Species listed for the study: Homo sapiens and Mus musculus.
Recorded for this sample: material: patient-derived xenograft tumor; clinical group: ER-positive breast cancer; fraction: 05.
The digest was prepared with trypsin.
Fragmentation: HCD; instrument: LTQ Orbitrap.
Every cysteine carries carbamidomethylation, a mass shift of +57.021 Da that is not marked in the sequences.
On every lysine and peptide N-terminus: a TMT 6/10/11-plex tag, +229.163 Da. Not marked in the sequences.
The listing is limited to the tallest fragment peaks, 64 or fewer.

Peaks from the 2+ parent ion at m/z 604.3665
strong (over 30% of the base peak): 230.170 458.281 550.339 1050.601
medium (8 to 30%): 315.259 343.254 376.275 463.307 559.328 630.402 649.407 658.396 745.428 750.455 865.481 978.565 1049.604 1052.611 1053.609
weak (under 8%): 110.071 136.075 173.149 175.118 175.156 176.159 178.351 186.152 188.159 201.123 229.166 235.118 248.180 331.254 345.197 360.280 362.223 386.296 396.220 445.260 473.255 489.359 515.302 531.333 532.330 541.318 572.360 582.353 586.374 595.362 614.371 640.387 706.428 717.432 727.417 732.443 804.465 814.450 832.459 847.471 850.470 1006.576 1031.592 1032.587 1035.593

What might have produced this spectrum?
1. LDTVSSK | 99%

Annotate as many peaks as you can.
{"internal-TV": 201.12, "tag ion": 230.17, "a1": 315.26, "b1": 343.25, "y1": 376.28, "b2": 458.28, "y2": 463.31, "a3": 531.33, "y3-18": 532.33, "b3-18": 541.32, "y3": 550.34, "b3": 559.33, "p-18^2+": 595.36, "a4": 630.40, "b4-18": 640.39, "y4": 649.41, "b4": 658.40, "a5": 717.43, "b5-18": 727.42, "y5-18": 732.44, "b5": 745.43, "y5": 750.46, "a6": 804.47, "b6-18": 814.45, "b6": 832.46, "y6-18": 847.47, "y6": 865.48}

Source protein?
DNA repair protein RAD50 (RAD50, Q92878, Homo sapiens), residues 839 to 845.

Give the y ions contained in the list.
y1, y2, y3, y4, y5 and y6.

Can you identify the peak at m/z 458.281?
m/z 458.281 is identified as b2, representing the first 2 residues (LD), charge 1+.

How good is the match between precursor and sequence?
By calculation the m/z is 604.3686, which means an error of -3.4 ppm.